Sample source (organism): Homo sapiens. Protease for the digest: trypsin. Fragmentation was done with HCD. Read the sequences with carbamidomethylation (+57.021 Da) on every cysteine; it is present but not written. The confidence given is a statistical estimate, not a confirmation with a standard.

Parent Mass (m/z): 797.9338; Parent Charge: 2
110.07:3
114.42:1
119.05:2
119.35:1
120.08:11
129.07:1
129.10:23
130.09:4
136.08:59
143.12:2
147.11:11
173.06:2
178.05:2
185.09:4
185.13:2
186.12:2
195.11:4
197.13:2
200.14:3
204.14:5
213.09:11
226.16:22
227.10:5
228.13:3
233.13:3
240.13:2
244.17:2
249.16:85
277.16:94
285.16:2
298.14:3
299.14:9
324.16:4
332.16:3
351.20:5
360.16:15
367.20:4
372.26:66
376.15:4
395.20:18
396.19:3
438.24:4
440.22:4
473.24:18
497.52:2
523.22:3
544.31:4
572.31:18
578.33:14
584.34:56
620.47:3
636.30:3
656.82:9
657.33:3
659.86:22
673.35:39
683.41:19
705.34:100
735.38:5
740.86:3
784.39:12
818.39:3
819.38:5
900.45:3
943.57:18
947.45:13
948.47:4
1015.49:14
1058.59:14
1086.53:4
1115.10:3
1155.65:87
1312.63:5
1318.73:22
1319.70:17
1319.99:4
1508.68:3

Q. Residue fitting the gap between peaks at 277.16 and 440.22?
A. Observed 163.06, residue mass 163.06, matched to tyrosine (Y).

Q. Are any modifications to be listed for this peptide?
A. No reportable modification.

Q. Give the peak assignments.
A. 147.11 = y1, 372.26 = y3, 584.34 = y5, 683.41 = y6, 943.57 = y8, 1058.59 = y9, 1155.65 = y10, 578.33 = y10^2, 1318.73 = y11, 659.86 = y11^2, 277.16 = b2, 440.22 = b3, 129.10 = y1-18, 130.09 = y1-17, 249.16 = a2, 185.09 = PD-28 internal, 197.13 = VP internal, 213.09 = PD internal, 226.16 = PK internal, 360.16 = PDF internal, 376.15 = YPD internal, 438.24 = PDPK internal, 473.24 = PDFI internal, 572.31 = PDFIV internal, 120.08 = imm F, 136.08 = imm Y

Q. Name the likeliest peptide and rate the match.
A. IYYPDFIVPDPKK
Conf.: confident, 99%